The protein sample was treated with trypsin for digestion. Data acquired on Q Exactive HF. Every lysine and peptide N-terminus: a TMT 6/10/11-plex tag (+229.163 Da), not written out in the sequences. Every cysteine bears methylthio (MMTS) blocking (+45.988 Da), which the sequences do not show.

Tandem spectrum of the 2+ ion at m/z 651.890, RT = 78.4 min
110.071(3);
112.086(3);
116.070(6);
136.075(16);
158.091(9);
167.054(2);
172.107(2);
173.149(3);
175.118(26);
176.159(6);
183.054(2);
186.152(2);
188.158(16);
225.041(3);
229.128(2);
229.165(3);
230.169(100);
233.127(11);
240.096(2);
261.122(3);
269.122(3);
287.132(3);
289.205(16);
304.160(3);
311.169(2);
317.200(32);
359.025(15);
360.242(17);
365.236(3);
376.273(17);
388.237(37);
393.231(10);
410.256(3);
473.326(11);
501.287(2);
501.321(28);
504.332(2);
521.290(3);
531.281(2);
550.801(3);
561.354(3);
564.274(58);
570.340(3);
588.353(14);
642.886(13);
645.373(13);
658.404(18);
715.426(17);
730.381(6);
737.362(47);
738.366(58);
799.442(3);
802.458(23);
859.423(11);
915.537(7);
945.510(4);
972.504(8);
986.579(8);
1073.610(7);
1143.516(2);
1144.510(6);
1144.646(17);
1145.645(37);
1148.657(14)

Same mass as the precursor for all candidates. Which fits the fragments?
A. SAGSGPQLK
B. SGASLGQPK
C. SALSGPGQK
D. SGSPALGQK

C
Compare the matched b and y ions: 5 for A, 6 for B, 14 for C and 6 for D.

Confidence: secure, 99%
Ion assignments: 230.169 whole tag | 289.205 a1 | 317.200 b1 | 360.242 a2 | 376.273 y1 | 388.237 b2 | 473.326 a3 | 501.321 b3 | 504.332 y2 | 561.354 y3 | 570.340 b4-H2O | 588.353 b4 | 642.886 prec-H2O^2+ | 645.373 b5 | 658.404 y4 | 715.426 y5 | 799.442 b7 | 802.458 y6 | 915.537 y7 | 986.579 y8